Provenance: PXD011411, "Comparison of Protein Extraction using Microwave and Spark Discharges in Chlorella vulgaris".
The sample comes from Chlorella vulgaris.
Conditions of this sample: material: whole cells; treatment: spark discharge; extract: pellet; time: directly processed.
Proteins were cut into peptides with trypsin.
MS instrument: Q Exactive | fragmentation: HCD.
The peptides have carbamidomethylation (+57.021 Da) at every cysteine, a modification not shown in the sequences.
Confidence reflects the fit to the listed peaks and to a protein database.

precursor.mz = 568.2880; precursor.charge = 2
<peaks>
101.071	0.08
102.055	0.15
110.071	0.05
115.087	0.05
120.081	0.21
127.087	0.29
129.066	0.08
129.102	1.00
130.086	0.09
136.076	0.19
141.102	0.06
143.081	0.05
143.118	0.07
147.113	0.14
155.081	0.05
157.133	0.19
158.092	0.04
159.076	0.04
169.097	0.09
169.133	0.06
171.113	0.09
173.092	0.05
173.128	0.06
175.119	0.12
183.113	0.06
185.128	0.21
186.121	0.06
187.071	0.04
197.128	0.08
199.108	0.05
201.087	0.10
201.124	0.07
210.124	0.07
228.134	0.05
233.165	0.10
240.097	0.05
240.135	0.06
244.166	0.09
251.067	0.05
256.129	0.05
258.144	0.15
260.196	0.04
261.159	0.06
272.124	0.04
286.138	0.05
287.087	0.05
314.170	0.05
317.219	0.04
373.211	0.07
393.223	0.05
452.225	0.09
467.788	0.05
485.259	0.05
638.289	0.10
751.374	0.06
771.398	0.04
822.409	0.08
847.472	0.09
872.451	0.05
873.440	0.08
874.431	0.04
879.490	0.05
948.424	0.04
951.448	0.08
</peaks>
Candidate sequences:
1. LAEALADYNR [0.99]
Mods: none | Calculated mass: 1134.5669 Da | Matched intensity: 23% | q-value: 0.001 | Protein: Tetratricopeptide repeat protein (D9Q98_003703, A0A9D4TTF2) | Organism: Chlorella vulgaris | Neutral mass: 1134.561 Da | Stretches of unproven order: L1-A2, A6-D7, Y8-N9
Ion assignments: b2 185.13; immonium Y 136.08; a2 157.13; immonium E 102.06; y1 175.12; y5 638.29; y3 452.23; y8 951.45; y7 822.41; y6 751.37; b3 314.17; y1-NH3 158.09; int AEA 272.12